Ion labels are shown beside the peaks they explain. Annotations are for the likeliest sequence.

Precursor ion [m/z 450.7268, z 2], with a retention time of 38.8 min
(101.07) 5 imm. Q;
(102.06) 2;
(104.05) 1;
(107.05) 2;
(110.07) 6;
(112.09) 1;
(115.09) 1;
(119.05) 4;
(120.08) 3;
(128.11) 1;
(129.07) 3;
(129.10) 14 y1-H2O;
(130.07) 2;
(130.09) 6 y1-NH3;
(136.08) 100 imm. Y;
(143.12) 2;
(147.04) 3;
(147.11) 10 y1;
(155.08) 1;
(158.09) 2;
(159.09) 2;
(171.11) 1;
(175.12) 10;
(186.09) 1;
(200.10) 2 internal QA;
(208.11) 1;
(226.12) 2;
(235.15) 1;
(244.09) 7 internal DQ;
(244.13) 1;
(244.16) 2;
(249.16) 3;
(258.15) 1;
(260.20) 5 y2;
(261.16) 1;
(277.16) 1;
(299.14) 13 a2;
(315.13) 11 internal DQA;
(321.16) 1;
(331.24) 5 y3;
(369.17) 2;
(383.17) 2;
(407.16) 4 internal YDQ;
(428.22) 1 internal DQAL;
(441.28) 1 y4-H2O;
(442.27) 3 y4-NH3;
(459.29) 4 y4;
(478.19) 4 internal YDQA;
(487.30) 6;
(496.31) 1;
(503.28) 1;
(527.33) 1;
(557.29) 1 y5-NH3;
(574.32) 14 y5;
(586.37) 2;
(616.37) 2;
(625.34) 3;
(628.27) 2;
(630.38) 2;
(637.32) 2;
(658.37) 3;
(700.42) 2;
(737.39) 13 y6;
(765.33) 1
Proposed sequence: YYDQALK (confidence 99%)
Modified residues: none; Precursor mass error: +0.2 ppm; Matched intensity: 70%; Bonds covered: 6 of 6; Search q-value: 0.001; Protein match: 30K protein 16 (101739675, H9B449); Neutral mass: 899.439 Da; Order not fixed by the main ion series: none

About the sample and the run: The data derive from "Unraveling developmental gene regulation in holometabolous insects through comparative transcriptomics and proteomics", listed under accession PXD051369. The sample was sourced from Bombyx mori. Sample details: material: whole animal; time: pupa, day 3 post-pupation; stage: pupa. Proteolytic enzyme: trypsin. The instrument was Orbitrap Exploris 480, and the fragmentation method was HCD.